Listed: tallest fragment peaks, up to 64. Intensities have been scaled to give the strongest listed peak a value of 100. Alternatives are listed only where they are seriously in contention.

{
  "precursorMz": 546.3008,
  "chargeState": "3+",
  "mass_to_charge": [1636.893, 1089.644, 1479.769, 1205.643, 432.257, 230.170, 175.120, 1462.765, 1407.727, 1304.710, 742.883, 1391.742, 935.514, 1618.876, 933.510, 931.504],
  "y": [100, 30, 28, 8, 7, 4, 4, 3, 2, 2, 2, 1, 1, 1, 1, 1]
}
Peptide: [TMT6plex]-SEGTEK[TMT6plex]DVSAR
Chance of being right: 0.90
Molecular formula: C62[13C]8H119N17[15N]2O25
Matched intensity: 64%
Bonds covered: 4 of 10
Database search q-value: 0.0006
Residues the ladder does not order: S1-D7
Identified fragments:
mz,ion
175.120,y1
230.170,tag ion
432.257,y4
1205.643,b7
1304.710,b8
1391.742,b9
1636.893,precursor

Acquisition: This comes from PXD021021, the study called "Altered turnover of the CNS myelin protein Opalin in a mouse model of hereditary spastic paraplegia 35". Organism(s): Mus musculus. Experimental condition: material: brain myelin; mixed conditions: wild type and FA2H knockout at 6, 13 and 17 months. Enzyme used for proteolysis: trypsin. Measurements were performed with LTQ Orbitrap Velos as the instrument. The peak lists were processed by MaxQuant, which moves fragments of known charge to their 1+ m/z.